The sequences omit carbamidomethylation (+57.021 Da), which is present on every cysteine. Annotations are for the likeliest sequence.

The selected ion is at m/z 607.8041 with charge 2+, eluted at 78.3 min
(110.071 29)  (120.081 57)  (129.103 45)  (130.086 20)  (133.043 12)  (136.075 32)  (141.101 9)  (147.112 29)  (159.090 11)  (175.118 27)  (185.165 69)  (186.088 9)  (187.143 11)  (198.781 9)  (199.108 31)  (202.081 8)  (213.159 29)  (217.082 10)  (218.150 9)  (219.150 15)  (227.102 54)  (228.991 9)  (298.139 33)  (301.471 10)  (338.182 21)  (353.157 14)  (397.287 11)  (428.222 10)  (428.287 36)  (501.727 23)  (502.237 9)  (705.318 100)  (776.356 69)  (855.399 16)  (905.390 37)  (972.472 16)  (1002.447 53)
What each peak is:
  133.043 imm(C(cam))
  175.118 y(1)
  185.165 a(2)
  199.108 internal PE-CO
  213.159 b(2)
  227.102 internal PE
  298.139 internal PEA
  353.157 y(5)(2+)
  501.727 y(8)(2+)
  705.318 y(5)
  776.356 y(6)
  905.390 y(7)
  1002.447 y(8)
ID: VLPEAPCLCR [secure]
Modified residues: only the fixed ones
Theoretical neutral mass: 1213.5947 Da

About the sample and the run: The origin of the sample is Sus scrofa domesticus. The digestion used trypsin. Fragmentation by HCD; spectra measured on Q Exactive HF.